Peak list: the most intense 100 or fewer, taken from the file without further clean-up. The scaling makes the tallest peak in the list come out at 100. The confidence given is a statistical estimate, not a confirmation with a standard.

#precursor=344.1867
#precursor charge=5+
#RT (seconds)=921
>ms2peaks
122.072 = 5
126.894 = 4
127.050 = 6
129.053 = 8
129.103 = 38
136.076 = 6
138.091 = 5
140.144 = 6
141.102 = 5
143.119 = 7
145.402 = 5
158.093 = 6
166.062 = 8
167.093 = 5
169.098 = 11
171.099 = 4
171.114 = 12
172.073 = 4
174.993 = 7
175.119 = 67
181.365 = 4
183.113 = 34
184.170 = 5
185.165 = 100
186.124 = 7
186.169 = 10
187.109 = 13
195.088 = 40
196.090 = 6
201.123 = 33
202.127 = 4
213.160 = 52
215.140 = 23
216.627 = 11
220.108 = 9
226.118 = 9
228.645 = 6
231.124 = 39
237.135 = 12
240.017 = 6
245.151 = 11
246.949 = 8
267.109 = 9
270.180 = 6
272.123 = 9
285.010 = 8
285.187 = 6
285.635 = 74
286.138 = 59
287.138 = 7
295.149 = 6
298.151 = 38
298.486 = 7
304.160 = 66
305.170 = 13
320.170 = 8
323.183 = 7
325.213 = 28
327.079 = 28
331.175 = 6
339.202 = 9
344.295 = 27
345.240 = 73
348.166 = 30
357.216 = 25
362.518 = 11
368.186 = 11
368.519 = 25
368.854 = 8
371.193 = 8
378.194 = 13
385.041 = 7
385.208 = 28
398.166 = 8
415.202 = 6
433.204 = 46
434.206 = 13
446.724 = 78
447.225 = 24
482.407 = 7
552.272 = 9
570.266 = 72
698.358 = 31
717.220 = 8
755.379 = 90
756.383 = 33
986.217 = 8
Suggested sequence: VLGDVIEVHGKHEER - 0.99
Formula: C74H121N23O24; Calculated mass: 1715.8955 Da; Error: +1.0 ppm; Protein match: Alpha-crystallin B chain (CRYAB, P02511); Location: 93-107; Organism: Homo sapiens; Measured neutral mass: 1715.897 Da
Fragment annotation: LG-CO internal (143.119), y1-NH3 (158.093), HG-CO internal (167.093), LG internal (171.114), y1 (175.119), a2 (185.165), GK internal (186.124), a2 iso1 (186.169), HG internal (195.088), HG internal iso1 (196.090), b2 (213.160), VH internal (237.135), HE internal (267.109), b3 (270.180), GDV internal (272.123), y4^2+ (285.635), LGD internal (286.138), y2-NH3 (287.138), y7^3+ (298.151), y7^3+ iso1 (298.486), y2 (304.160), HGK internal (323.183), y8^3+ (331.175), a4 (357.216), y6^2+ (378.194), b4 (385.208), y3 (433.204), y3 iso1 (434.206), y7^2+ (446.724), y7^2+ iso1 (447.225), y4 (570.266), y5 (698.358), y6 (755.379), y6 iso1 (756.383)

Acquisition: The sample was prepared from Homo sapiens. The study asks whether protein cargo in exosomes stays ubiquitylated, by profiling the proteome and ubiquitylation sites of human urinary exosomes. Exosome proteins were fractionated and analysed as a total proteome. Ubiquitin-remnant peptides were enriched by immunoprecipitation to map ubiquitylation sites and linkage types. Digested with trypsin. Fragmentation technique: HCD.